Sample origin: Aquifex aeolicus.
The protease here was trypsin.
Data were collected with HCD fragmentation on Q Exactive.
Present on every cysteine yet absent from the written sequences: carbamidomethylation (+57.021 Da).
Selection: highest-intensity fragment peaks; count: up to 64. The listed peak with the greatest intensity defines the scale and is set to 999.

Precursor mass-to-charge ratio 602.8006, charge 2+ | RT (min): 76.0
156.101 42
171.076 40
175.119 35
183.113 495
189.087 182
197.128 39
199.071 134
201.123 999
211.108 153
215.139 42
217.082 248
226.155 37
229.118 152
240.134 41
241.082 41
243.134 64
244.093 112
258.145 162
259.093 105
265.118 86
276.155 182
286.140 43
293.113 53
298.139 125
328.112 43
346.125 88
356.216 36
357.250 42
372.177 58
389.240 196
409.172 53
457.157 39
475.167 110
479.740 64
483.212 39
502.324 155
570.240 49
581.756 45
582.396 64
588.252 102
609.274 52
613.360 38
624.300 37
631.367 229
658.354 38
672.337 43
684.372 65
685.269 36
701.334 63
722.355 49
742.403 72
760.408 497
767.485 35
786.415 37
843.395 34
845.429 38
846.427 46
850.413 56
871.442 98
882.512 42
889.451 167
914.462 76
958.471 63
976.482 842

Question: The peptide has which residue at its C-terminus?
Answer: Lysine, written K.

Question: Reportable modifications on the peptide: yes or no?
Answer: Modifications to report: none.

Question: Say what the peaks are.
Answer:
189.087,int SE-CO
199.071,int SE-H2O
201.123,a2
211.108,b2-H2O
215.139,int EL-CO
217.082,int SE
229.118,b2
241.082,int EE-H2O
243.134,int EL
258.145,y2-H2O
259.093,int EE
276.155,y2
298.139,b3-H2O
328.112,int SEE-H2O
346.125,int SEE
356.216,int ELL
372.177,int EEL
389.240,y3
475.167,int SEEE
479.740,y8-H2O(2+)
502.324,y4
613.360,y5-H2O
631.367,y5
685.269,b6-H2O
742.403,y6-H2O
760.408,y6
871.442,y7-H2O
889.451,y7
958.471,y8-H2O
976.482,y8

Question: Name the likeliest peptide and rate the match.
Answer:
#1 EVSEEELLEK | 99%

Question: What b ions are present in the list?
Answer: b2.

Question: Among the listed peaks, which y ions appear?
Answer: y2, y3, y4, y5, y6, y7 and y8.